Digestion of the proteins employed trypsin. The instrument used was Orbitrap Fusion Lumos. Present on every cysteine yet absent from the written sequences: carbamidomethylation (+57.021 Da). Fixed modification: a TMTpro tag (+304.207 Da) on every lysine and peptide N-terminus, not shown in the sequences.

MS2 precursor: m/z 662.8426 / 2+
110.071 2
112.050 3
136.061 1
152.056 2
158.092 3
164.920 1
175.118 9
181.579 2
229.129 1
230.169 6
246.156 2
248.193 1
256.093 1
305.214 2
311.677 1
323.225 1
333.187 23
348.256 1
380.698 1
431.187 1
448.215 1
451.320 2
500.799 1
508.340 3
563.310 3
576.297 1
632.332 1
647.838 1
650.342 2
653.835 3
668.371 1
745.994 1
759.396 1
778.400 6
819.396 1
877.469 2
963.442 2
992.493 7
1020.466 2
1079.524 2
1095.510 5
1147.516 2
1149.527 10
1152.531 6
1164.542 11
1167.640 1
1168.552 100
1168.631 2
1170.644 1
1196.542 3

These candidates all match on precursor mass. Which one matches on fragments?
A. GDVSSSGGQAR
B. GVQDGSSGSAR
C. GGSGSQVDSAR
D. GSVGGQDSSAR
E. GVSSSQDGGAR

Selected: C, GGSGSQVDSAR.

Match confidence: secure
Ion assignments: {"y1": 175.118, "y2": 246.156, "y3": 333.187, "y4": 448.215, "y8": 819.396, "y10": 963.442, "b4": 563.310, "b5": 650.342, "b6": 778.400, "b7": 877.469, "b8": 992.493, "b9": 1079.524, "y1-NH3": 158.092, "y2-NH3": 229.129, "y4-NH3": 431.187, "b5-H2O": 632.332, "precursor-H2O 2+": 653.835, "whole tag": 305.214}